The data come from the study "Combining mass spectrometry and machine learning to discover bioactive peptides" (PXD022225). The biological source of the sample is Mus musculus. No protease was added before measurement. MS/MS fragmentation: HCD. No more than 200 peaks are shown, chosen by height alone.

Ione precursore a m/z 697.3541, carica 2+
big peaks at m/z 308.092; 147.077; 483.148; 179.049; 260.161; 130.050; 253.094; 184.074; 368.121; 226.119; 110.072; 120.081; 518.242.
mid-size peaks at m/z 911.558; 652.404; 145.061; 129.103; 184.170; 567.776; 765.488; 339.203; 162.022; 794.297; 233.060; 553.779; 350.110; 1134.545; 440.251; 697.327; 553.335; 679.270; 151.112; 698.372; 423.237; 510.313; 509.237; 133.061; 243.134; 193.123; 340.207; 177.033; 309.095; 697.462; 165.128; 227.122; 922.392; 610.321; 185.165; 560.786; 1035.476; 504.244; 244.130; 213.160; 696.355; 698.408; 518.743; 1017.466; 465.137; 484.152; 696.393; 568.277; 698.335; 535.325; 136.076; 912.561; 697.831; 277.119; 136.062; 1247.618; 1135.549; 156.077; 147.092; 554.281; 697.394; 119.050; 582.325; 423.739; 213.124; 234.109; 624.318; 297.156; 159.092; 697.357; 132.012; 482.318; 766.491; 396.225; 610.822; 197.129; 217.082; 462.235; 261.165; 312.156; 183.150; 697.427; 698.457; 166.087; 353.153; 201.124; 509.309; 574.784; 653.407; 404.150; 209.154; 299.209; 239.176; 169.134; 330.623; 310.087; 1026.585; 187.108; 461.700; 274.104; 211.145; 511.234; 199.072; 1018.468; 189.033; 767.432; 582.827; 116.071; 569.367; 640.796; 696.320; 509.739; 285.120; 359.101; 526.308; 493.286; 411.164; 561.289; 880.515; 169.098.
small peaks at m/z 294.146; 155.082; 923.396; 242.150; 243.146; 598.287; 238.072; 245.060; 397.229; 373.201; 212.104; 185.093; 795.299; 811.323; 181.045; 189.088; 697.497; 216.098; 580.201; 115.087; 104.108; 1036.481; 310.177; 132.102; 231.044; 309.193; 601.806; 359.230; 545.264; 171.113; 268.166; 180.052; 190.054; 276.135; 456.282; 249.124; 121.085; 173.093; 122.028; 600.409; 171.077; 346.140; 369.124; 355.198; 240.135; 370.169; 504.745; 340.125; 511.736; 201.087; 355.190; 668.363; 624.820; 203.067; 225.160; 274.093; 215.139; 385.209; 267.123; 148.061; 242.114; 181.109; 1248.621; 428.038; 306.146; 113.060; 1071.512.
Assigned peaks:
- 147.077: y1
- 483.148: b4
- 260.161: y2
- 130.050: y1-NH3
- 368.121: b3
- 110.072: immonium H
- 518.242: b9²⁺
- 911.558: y8
- 652.404: internal PVDKIV
- 567.776: b10²⁺
- 794.297: b7
- 350.110: b3-H2O
- 1134.545: b10
- 440.251: internal PVDK
- 553.335: internal PVDKI
- 679.270: b6
- 509.237: b9-H2O²⁺
- 243.134: y2-NH3
- 922.392: b8
- 1035.476: b9
- 518.743: b9²⁺ 13C
- 1017.466: b9-H2O
- 465.137: b4-H2O
- 484.152: b4 13C
- 568.277: b10²⁺ 13C
- 912.561: y8 13C
- 1135.549: b10 13C
- 582.325: y10²⁺
- 624.318: b11²⁺
- 697.357: precursor²⁺
- 261.165: y2 13C
- 312.156: internal DPV
- 653.407: internal PVDKIV 13C
- 1026.585: y9
- 461.700: b8²⁺
- 1018.468: b9-H2O 13C
- 582.827: y10²⁺ 13C
- 509.739: b9-H2O²⁺ 13C
- 923.396: b8 13C
- 242.150: y2-H2O
- 795.299: b7 13C
- 580.201: b5
- 1036.481: b9 13C
- 359.230: y3
- 456.282: y8²⁺
- 600.409: y5
- 369.124: b3 13C
- 340.125: a3
- 624.820: b11²⁺ 13C
- 203.067: a2
Match: DDHDPVDKIVLQ
Reliability: very strong, 99%
Could also be: none
Modified residues: none; Elemental formula: C60H96N16O22; Calculated monoisotopic mass: 1392.6885 Da; Error: +3.7 ppm; Explained intensity: 37%; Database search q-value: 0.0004; Species: Mus musculus; Order not shown by the fragments: none